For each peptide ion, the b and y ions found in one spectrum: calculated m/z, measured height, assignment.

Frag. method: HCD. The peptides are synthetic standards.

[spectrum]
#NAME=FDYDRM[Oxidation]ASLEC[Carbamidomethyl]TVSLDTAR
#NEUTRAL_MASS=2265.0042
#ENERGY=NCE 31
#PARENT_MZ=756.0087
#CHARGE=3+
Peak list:
{175.1190, 8} = y1
{246.1561, 3} = y2
{263.1026, 10} = b2
{347.2037, 21} = y3
{381.2112, 17} = y7^2
{422.6683, 1} = b6^2
{458.1869, 2} = b7^2
{462.2307, 19} = y4
{501.7029, 7} = b8^2
{511.7504, 1} = y9^2
{541.1929, 1} = b4
{558.2449, 4} = b9^2
{575.3148, 21} = y5
{622.7662, 8} = b10^2
{662.3468, 100} = y6
{697.2940, 3} = b5
{702.7816, 1} = b11^2
{753.3054, 1} = b12^2
{761.4152, 44} = y7
{862.4629, 32} = y8
{915.3665, 7} = b7
{1002.3986, 18} = b8
{1022.4935, 28} = y9
{1059.9752, 1} = y18^2
{1115.4827, 14} = b9
{1151.5361, 11} = y10
{1244.5253, 15} = b10
{1264.6201, 2} = y11

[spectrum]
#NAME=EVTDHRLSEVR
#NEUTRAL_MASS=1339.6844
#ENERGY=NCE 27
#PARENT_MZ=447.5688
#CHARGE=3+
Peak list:
{175.1190, 5} = y1
{229.1183, 6} = b2
{274.1874, 19} = y2
{302.1767, 1} = y5^2
{369.6801, 1} = b6^2
{380.2272, 10} = y6^2
{403.2299, 3} = y3
{426.2221, 1} = b7^2
{445.1929, 1} = b4
{448.7567, 91} = y7^2
{469.7382, 1} = b8^2
{490.2620, 5} = y4
{506.2701, 22} = y8^2
{534.2595, 1} = b9^2
{556.7940, 100} = y9^2
{582.2518, 1} = b5
{583.7936, 1} = b10^2
{603.3461, 5} = y5
{606.3282, 8} = y10^2
{738.3529, 1} = b6
{938.4690, 1} = b8

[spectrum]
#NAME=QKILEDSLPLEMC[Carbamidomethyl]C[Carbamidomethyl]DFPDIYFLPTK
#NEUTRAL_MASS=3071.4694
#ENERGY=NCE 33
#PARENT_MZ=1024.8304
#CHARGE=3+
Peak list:
{147.1128, 23} = y1
{248.1605, 18} = y2
{345.2133, 100} = y3
{370.2449, 14} = b3
{458.2973, 36} = y4
{547.3000, 16} = y9^2
{768.4291, 31} = y6
{779.3862, 11} = b13^2
{881.5131, 20} = y7
{927.5146, 27} = b8
{1024.5674, 53} = b9
{1093.5928, 60} = y9
{1240.6613, 18} = y10
{1355.6882, 20} = y11
{1515.7189, 20} = y12

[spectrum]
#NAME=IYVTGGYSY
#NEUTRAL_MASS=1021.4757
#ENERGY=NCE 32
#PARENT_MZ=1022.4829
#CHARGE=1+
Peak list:
{182.0812, 6} = y1
{269.1132, 35} = y2
{277.1547, 100} = b2
{376.2231, 21} = b3
{432.1765, 6} = y3
{477.2708, 11} = b4
{489.1980, 1} = y4
{534.2922, 3} = b5
{546.2195, 3} = y5
{591.3137, 12} = b6
{647.2672, 13} = y6
{746.3356, 4} = y7
{754.3770, 4} = b7
{841.4091, 2} = b8
{909.3989, 1} = y8